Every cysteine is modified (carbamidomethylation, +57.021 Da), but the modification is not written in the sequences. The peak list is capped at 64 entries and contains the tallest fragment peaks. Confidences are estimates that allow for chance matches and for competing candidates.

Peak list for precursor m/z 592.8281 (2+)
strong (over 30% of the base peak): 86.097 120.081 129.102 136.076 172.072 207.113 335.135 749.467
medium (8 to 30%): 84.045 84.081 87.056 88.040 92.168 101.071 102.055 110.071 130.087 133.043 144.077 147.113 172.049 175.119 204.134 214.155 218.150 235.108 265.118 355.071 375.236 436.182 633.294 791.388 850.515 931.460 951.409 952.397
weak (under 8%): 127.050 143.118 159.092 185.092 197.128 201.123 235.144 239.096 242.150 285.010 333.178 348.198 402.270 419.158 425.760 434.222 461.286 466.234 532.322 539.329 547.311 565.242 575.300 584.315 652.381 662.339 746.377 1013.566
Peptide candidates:
#1 NGYTPLHIAAK 99%
PTMs: none
Calculated monoisotopic mass: 1183.6350 Da
Precursor error: +5.6 ppm
Explained intensity: 55%
Cleavages seen: 7 of 10
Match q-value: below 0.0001
Order not shown by the fragments: N1-G2, P5-L6, I8-A9
Annotation: immonium K-NH3 84.081, immonium L/I 86.097, a1 87.056, immonium H 110.071, y1-H2O 129.102, y1-NH3 130.087, immonium Y 136.076, a2 144.077, y1 147.113, b2 172.072, y2-NH3 201.123, y2 218.150, internal YT 265.118, b3 335.135, y7 2+ 375.236, y4 402.270, b4-NH3 419.158, y8 2+ 425.760, b4 436.182, internal PLHI 461.286, internal PLHIA 532.322, y5 539.329, p-NH3 2+ 584.315, y7 749.467, y8 850.515
Probably mixed in: SFCEDLTEGK/2 at m/z 593.26, with y2 204.134, b2 235.108, y3 333.178, y4 434.222, y5 547.311, y6 662.339, y8 951.409

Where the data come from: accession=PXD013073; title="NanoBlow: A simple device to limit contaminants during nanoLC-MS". Taxon: Mus musculus. The sample: material: brain tryptic digest; dose: 100 ng peptide injected. The protease used was trypsin. Fragment spectra were generated by HCD and measured on Q Exactive.